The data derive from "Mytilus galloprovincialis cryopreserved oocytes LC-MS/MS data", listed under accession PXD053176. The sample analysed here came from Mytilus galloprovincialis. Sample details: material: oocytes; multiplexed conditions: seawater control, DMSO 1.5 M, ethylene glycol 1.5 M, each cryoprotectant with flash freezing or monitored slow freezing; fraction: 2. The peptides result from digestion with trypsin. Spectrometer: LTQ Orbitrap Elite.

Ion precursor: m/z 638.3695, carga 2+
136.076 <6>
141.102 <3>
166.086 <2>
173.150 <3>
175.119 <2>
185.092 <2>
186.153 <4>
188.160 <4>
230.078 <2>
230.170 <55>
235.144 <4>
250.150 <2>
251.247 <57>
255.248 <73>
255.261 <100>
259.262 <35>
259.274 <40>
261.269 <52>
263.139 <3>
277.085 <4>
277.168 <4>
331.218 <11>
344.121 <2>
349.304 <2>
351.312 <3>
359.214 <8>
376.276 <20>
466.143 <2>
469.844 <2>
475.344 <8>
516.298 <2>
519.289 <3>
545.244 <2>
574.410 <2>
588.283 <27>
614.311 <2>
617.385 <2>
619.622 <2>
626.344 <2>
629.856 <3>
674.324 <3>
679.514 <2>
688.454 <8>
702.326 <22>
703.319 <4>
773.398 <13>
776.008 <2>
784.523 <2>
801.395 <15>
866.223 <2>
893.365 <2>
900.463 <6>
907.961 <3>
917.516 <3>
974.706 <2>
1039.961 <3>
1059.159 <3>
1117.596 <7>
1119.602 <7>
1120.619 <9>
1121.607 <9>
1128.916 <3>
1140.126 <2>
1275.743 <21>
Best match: [TMT6plex]-ENDNVVK[TMT6plex] [0.95]
Elemental formula: C49[13C]8H96N12[15N]2O18 | Bond coverage: 5 of 6 | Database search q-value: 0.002 | Source protein: Protein glucosyltransferase (MGAL_10B071040, A0A8B6G5B1) | Protein positions: 352-358 | Protein's organism: Mytilus galloprovincialis
What each peak is: 230.170 [intact tag], 331.218 [a1+], 359.214 [b1+], 376.276 [y1+], 475.344 [y2+], 574.410 [y3+], 588.283 [b3+], 629.856 [parent-NH3++], 688.454 [y4+], 702.326 [b4+], 773.398 [a5+], 801.395 [b5+], 900.463 [b6+]